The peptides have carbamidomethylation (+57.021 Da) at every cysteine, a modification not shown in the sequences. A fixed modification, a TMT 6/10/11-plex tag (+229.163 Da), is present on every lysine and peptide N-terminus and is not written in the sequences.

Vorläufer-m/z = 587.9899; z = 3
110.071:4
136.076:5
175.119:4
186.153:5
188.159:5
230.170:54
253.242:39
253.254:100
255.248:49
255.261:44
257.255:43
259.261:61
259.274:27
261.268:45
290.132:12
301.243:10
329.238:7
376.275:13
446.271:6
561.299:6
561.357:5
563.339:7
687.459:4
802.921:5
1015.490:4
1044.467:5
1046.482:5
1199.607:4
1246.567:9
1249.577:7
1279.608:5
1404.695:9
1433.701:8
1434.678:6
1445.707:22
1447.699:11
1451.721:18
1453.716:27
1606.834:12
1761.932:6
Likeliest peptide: VAYIAYGPDQGK + a sodium ion in place of a proton (+21.982 Da) (site open) (0.25)
Interpreted peaks:
110.071:4 "none"
136.076:5 "imm Y"
175.119:4 "none"
186.153:5 "none"
188.159:5 "none"
230.170:54 "intact tag"
253.242:39 "none"
253.254:100 "none"
255.248:49 "none"
255.261:44 "none"
257.255:43 "none"
259.261:61 "none"
259.274:27 "none"
261.268:45 "none"
290.132:12 "none"
301.243:10 "a1"
329.238:7 "b1"
376.275:13 "y1"
446.271:6 "none"
561.299:6 "none"
561.357:5 "y3"
563.339:7 "b3"
687.459:4 "none"
802.921:5 "none"
1015.490:4 "y7"
1044.467:5 "none"
1046.482:5 "none"
1199.607:4 "y9"
1246.567:9 "none"
1249.577:7 "none"
1279.608:5 "none"
1404.695:9 "none"
1433.701:8 "y11"
1434.678:6 "none"
1445.707:22 "none"
1447.699:11 "none"
1451.721:18 "none"
1453.716:27 "none"
1606.834:12 "none"
1761.932:6 "none"

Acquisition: Derived from Mytilus galloprovincialis. Sample details: material: oocytes; multiplexed conditions: seawater control, DMSO 1.5 M, ethylene glycol 1.5 M, each cryoprotectant with flash freezing or monitored slow freezing; fraction: 5. Proteins were proteolysed with trypsin. Source instrument: LTQ Orbitrap Elite.